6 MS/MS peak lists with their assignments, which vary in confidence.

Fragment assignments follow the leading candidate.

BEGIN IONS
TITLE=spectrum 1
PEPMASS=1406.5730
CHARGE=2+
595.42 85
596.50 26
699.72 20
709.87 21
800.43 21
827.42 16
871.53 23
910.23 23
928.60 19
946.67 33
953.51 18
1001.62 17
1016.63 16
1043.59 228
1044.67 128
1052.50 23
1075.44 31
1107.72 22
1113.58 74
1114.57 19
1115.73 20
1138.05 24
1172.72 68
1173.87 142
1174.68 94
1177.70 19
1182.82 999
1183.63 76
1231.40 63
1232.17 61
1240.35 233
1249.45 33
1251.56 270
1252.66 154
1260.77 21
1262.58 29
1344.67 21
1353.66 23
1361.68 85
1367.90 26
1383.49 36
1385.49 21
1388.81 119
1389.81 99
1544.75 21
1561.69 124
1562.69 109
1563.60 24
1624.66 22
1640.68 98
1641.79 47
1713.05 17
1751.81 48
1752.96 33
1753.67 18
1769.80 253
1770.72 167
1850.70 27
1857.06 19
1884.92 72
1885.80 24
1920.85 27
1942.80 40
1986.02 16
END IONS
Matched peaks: 827.42 (y6), 1251.56 (y9), 1640.68 (y12), 1769.80 (y13), 1182.82 (y18++), 1240.35 (y19++), 1043.59 (b9), 1172.72 (b10), 1561.69 (b13), 1884.92 (b15), 1986.02 (b16), 1751.81 (y13-H2O), 1173.87 (y18-H2O++), 1544.75 (b13-NH3), 1044.67 (b9 M+1), 1252.66 (y9 M+1), 1562.69 (b13 M+1), 1641.79 (y12 M+1), 1752.96 (y13-H2O M+1), 1770.72 (y13 M+1), 1885.80 (b15 M+1)
Call: FADDLRPLDENC(+57.02)DC(+57.02)YTC(+57.02)QNYSR
Confidence: probable
Mods: carbamidomethylation on C12, carbamidomethylation on C14 and carbamidomethylation on C17; Order not shown by the fragments: F1-D3, L5-D9, N11-D13, C14-Y15, C17-R22

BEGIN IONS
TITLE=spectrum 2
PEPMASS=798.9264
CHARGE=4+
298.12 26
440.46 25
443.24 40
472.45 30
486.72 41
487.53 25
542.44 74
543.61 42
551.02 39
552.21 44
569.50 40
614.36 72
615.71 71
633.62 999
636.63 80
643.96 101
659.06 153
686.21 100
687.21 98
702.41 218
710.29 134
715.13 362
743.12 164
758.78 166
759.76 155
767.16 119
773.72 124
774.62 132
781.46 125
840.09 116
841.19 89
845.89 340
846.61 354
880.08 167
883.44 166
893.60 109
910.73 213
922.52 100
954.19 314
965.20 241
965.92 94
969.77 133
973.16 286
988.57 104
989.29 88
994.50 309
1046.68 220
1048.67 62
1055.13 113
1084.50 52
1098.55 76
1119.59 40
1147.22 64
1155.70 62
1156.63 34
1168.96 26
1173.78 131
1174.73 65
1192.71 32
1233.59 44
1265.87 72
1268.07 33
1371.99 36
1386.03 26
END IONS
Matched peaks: 1265.87 (y12), 633.62 (y12++), 715.13 (y13++), 845.89 (y15++), 910.73 (y16++), 954.19 (y17++), 994.50 (y26+++), 1173.78 (b10), 643.96 (b11++), 883.44 (b15++), 542.44 (b5-H2O), 1155.70 (b10-H2O), 1174.73 (b10 M+1)
Call: IVSFLIKQDEISEVYYPGLTATHLEQAK
Confidence: probable
Mods: none; Order not shown by the fragments: I1-V2, S3-E10, V14-Y15, P17-K28

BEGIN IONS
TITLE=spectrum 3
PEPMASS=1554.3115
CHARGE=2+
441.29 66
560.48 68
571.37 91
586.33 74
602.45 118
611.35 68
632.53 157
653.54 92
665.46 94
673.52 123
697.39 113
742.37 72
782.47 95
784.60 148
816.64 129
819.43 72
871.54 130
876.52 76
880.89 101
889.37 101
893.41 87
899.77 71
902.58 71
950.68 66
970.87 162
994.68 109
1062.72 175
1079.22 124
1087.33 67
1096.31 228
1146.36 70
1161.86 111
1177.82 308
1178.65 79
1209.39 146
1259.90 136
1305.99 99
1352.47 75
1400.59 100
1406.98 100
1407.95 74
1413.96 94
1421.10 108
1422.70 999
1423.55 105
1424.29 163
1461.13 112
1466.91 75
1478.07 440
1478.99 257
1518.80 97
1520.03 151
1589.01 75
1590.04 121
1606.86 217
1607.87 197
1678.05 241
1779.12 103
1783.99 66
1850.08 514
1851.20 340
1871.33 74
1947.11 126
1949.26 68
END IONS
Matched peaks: 602.45 (y6), 673.52 (y7), 1062.72 (y10), 1177.82 (y11), 1305.99 (y12), 1406.98 (y13), 1478.07 (y14), 1606.86 (y15), 1678.05 (y16), 1779.12 (y17), 1850.08 (y18), 1949.26 (y19), 1096.31 (y22++), 1422.70 (y28++), 784.60 (y8-H2O), 1589.01 (y15-H2O), 1087.33 (y22-H2O++), 586.33 (b5-H2O), 899.77 (b8-H2O), 1178.65 (y11 M+1), 1407.95 (y13 M+1), 1478.99 (y14 M+1), 1607.87 (y15 M+1), 1851.20 (y18 M+1)
Call: TYPEITLVAGNVATAEATKDLFEAGADIVK
Confidence: probable
Mods: none; Order not shown by the fragments: T1-Y2, P3-V8, A9-N11, L21-E23, G25-K30

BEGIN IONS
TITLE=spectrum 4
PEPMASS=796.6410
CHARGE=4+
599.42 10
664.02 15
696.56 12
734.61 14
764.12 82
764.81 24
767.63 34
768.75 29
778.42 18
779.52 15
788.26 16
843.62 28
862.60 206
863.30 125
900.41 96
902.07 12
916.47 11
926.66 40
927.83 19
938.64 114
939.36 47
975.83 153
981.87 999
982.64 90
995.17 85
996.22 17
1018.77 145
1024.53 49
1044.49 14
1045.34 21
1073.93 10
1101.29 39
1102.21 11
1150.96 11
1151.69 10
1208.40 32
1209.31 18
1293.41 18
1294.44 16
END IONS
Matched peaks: 981.87 (y17++)
Call: QDFPKTEFEVIVVDDC(+57.02)STDQTLQIVEK
Confidence: possible

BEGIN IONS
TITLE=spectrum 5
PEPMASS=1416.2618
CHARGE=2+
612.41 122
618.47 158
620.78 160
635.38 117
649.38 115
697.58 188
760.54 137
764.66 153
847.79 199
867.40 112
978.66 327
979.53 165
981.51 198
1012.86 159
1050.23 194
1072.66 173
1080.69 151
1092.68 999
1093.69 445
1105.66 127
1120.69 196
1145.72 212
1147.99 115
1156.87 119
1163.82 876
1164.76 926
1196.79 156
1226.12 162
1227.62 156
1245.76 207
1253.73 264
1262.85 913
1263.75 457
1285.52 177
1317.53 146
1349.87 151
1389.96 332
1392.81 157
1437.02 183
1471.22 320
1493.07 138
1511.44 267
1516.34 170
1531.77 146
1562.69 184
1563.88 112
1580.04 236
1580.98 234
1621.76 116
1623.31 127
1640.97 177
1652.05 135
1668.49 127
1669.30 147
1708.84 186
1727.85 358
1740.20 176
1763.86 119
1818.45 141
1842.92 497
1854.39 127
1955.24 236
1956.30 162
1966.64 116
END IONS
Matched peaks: 635.38 (y5), 978.66 (y8), 1092.68 (y9), 1163.82 (y10), 1262.85 (y11), 1493.07 (y13), 1580.04 (y14), 1955.24 (y17), 1105.66 (b10), 1669.30 (b15), 1740.20 (b16), 1854.39 (b17), 618.47 (y5-NH3), 1145.72 (y10-H2O), 760.54 (b7-H2O), 1245.76 (y11-NH3 or y22++), 979.53 (y8 M+1), 1093.69 (y9 M+1), 1263.75 (y11 M+1), 1580.98 (y14 M+1), 1956.30 (y17 M+1)
Call: ELVLPLIVLDFSTEVANNNDFIVTR
Confidence: probable
Mods: none; Order not shown by the fragments: E1-V8, L9-D10, T13-E14, N18-D20, F21-R25

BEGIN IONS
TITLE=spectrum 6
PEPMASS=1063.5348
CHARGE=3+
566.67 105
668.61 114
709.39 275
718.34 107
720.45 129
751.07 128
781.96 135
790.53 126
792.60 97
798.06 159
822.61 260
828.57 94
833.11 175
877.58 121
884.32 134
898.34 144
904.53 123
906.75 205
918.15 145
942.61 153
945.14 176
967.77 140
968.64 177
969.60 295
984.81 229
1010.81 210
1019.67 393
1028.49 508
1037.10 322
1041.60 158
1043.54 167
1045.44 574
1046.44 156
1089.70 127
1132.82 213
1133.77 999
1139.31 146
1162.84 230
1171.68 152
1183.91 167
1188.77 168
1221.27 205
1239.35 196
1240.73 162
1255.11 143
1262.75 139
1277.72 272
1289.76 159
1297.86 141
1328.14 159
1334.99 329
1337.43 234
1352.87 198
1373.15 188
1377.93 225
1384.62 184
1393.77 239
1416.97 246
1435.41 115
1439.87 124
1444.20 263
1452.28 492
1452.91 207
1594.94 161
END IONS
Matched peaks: none made
Call: unknown

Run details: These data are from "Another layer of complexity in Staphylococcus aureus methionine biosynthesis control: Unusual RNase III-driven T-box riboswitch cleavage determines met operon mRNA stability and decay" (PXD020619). Sample organism: Staphylococcus aureus subsp. aureus str. Newman. Proteins were subjected to digestion with trypsin. Low-resolution MS/MS; allow 0.5 m/z on fragment masses.